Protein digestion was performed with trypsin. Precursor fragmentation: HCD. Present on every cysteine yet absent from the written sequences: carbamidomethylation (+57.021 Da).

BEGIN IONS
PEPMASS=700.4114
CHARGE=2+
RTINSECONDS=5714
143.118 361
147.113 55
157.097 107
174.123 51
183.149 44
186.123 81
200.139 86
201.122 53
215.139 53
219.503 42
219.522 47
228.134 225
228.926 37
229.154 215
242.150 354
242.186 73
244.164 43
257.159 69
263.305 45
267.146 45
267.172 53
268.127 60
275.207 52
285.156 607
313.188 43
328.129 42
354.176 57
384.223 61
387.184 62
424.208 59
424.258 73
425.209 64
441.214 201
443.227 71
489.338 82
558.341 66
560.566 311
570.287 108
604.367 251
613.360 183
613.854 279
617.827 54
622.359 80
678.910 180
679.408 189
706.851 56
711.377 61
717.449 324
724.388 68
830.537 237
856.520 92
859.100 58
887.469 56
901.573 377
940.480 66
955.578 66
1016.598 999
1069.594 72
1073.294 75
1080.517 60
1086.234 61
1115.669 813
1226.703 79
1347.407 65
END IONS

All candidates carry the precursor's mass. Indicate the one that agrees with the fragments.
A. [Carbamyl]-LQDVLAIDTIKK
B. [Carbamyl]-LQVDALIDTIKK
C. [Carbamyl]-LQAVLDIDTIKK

Chosen: B ([Carbamyl]-LQVDALIDTIKK).

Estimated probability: 99%
Assignments: 147.113 [y1], 157.097 [b1], 200.139 [internal-QV-CO], 215.139 [internal-TI], 228.134 [internal-QV], 242.186 [internal-IK], 257.159 [a2], 267.146 [b2-H2O], 268.127 [b2-NH3], 275.207 [y2], 285.156 [b2], 384.223 [b3], 489.338 [y4], 558.341 [y10++], 570.287 [b5], 604.367 [y5], 613.360 [y11-H2O++], 613.854 [y11-NH3++], 622.359 [y11++], 717.449 [y6], 830.537 [y7], 901.573 [y8], 1016.598 [y9], 1115.669 [y10], 1226.703 [y11-NH3]